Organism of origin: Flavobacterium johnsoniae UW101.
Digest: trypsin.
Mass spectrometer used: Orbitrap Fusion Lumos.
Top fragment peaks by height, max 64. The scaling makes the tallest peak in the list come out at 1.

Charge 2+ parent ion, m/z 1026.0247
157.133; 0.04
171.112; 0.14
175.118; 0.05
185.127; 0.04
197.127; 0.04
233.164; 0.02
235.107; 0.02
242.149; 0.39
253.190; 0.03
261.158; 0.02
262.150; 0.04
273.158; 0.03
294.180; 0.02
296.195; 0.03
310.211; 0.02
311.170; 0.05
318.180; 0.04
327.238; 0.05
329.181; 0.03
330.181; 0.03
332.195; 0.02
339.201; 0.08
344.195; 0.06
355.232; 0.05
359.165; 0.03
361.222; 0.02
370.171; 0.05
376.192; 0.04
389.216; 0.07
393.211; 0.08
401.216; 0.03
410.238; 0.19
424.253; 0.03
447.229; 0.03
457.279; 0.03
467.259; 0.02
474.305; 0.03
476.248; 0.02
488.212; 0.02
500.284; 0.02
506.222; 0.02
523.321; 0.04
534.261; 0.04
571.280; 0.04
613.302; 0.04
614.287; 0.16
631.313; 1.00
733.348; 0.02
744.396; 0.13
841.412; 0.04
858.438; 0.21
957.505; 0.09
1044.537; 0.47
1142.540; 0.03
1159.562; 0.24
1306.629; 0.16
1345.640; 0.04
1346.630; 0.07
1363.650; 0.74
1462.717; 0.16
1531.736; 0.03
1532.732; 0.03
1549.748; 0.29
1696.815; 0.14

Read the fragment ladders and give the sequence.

For precursor m/z 1026.0247 and charge 2+: neutral mass 2050.035 Da.

y ions in order from the C-terminus, measured from water plus a proton (19.018):
y1 175.118: +156.100 = R
y2 262.150: +87.032 = S
y3 376.192: +114.042 = N
y4 447.229: +71.037 = A
y5 534.261: +87.032 = S
y6 631.313: +97.052 = P
y7 744.396: +113.083 = L/I
y8 858.438: +114.042 = N
y9 957.505: +99.067 = V
y10 1044.537: +87.032 = S
y11 1159.562: +115.025 = D
y12 1306.629: +147.067 = F
y13 1363.650: +57.021 = G
y14 1462.717: +99.067 = V
y15 1549.748: +87.031 = S
y16 1696.815: +147.067 = F
Delta mass, final y ion to intact peptide (MH+): 354.23 = a gap, left open

b ladder from the N-terminus, baseline proton = 1.007:
b2 171.112: +170.105 = tentatively A + V, or G + L/I, order unknown
b3 242.149: +71.037 = A
b4 355.232: +113.083 = L/I

What the steps support is <170.105>ALFSVGFDSVNLPSANSR; they leave the rest open. L stands for leucine or isoleucine, which have the same mass.

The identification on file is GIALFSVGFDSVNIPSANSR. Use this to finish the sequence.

The gap of 170.105 is GI, calculated 170.106.
Calculated mass 2050.048 Da; observed 2050.035 Da.

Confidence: 99%
Marked peaks: 157.133 is int IA-CO, 171.112 is b2+, 175.118 is y1+, 185.127 is int IA, 233.164 is int LF-CO, 235.107 is int FS, 242.149 is b3+, 261.158 is int LF, 262.150 is y2+, 327.238 is a4+, 332.195 is int ALF, 355.232 is b4+, 359.165 is y3-NH3+, 370.171 is int PSAN, 376.192 is y3+, 424.253 is int VNIP, 447.229 is y4+, 534.261 is y5+, 571.280 is y11-H2O++, 613.302 is y6-H2O+, 614.287 is y6-NH3+, 631.313 is y6+, 744.396 is y7+, 841.412 is y8-NH3+, 858.438 is y8+, 957.505 is y9+, 1044.537 is y10+, 1142.540 is y11-NH3+, 1159.562 is y11+, 1306.629 is y12+, 1345.640 is y13-H2O+, 1346.630 is y13-NH3+, 1363.650 is y13+, 1462.717 is y14+, 1531.736 is y15-H2O+, 1532.732 is y15-NH3+, 1549.748 is y15+, 1696.815 is y16+